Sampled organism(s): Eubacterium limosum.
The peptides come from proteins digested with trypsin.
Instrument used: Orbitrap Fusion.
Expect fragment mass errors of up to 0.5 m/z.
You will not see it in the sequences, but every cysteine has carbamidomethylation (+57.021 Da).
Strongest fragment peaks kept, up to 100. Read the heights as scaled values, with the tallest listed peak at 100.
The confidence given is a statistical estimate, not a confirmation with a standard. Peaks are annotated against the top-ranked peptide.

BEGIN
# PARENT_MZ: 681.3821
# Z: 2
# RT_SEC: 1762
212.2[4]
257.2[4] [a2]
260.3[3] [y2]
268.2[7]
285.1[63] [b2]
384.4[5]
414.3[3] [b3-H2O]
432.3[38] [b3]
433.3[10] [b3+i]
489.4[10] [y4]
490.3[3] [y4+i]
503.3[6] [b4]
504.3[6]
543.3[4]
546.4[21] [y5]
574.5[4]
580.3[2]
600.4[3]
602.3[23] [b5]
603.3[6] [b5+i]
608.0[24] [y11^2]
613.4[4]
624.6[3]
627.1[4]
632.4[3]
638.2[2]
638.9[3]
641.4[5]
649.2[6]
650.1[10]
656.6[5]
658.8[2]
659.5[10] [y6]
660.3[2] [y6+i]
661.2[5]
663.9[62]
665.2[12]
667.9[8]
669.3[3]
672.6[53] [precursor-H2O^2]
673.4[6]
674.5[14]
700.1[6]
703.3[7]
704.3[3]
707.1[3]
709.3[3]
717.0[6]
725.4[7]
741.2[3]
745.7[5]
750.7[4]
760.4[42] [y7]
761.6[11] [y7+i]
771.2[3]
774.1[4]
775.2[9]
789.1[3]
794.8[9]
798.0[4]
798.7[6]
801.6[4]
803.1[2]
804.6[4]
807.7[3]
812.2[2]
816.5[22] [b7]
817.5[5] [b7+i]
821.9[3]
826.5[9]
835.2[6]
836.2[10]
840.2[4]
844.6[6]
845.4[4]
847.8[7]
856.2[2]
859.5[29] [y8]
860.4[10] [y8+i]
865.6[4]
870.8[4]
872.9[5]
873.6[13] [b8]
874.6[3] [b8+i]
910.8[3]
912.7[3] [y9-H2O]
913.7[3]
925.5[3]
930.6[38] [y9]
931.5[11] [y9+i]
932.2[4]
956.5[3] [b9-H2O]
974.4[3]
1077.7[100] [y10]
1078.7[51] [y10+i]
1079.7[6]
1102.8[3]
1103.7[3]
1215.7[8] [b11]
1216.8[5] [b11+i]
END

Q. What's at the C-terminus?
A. K = lysine.

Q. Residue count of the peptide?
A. Peptide length = 12 residues.

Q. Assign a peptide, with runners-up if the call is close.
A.
  FHFAVTLGTQLK: near certain